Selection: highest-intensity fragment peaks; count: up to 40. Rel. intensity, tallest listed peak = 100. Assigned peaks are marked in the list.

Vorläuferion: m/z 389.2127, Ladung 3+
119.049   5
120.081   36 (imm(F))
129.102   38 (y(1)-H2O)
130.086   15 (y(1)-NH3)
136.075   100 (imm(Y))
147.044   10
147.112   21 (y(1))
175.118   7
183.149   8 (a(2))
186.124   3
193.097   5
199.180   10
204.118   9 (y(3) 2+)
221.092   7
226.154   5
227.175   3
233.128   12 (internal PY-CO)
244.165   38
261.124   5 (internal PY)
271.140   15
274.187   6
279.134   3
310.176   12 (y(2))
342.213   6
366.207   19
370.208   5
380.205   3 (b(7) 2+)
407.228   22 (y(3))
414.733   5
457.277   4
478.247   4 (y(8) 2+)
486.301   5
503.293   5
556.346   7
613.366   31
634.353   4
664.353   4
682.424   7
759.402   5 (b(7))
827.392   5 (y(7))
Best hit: PLKESGFPYK [high]
Modified residues: none
Molecular formula: C56H84N12O15
Calculated mass: 1164.6179 Da
Bond coverage: 5 of 9
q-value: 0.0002

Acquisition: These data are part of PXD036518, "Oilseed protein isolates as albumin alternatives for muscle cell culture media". Alkaline extraction (pH 12.5), acid precipitation (pH 4.5), resolubilization at pH 7.2, 3 kDa ultrafiltration; DTT/IAA, S-trap trypsin digestion; nanoLC C18 100-min gradient, Orbitrap Exploris 480 DDA. Sample details: organism: Brassica napus; material: rapeseed protein isolate; extract: alkaline extraction, acid precipitation, soluble at pH 7.2, ultrafiltration 3 kDa. For digestion, trypsin was used. Peptides were fragmented with HCD and the spectra were recorded on Orbitrap Exploris 480.